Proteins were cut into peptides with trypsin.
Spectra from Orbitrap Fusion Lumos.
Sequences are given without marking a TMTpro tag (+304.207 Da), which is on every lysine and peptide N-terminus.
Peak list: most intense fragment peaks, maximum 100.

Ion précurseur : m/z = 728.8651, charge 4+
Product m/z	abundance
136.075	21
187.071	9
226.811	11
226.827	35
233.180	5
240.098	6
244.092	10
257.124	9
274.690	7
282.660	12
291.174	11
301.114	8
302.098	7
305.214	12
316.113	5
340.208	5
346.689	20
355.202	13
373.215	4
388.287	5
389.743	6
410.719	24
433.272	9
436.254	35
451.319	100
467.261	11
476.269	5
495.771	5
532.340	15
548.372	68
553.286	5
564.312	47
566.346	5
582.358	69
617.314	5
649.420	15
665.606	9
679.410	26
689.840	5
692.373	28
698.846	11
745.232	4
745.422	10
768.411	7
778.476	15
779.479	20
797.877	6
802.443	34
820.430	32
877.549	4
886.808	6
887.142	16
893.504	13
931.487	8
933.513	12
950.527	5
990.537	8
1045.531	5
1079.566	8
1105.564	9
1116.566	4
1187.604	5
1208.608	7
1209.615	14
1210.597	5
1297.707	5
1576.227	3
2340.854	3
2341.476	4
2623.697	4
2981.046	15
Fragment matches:
y1 451.319
y2 582.358
y3 745.422
y3++ 373.215
y4 802.443
y5 931.487
y6 1045.531
y7 1116.566
y8 1187.604
b1 436.254
b2 564.312
b3 692.373
b4 820.430
b5 933.513
b6 990.537
b7 1105.564
internal-EG 187.071
internal-DQ 244.092
internal-QQ 257.124
internal-GDQ 301.114
imm(Y) 136.075
intact tag 305.214
Proposed sequence: MQQQLGDQYSELAANEGYMK
Match probability: 0.99
Close rivals: none
Explained intensity: 47% | Backbone bonds with an ion: 15 of 19 | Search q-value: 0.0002 | Neutral mass: 2911.431 Da | Residues whose order the peaks leave open: Q8-L12
Apparently also in the isolation window: QVFVDGEEVNLTPK [z=3] - b2 532.340, y2 548.372, y3 649.420, b3 679.410, b4 778.476, b5 893.504, b6 950.527, b7 1079.566, b8 1208.608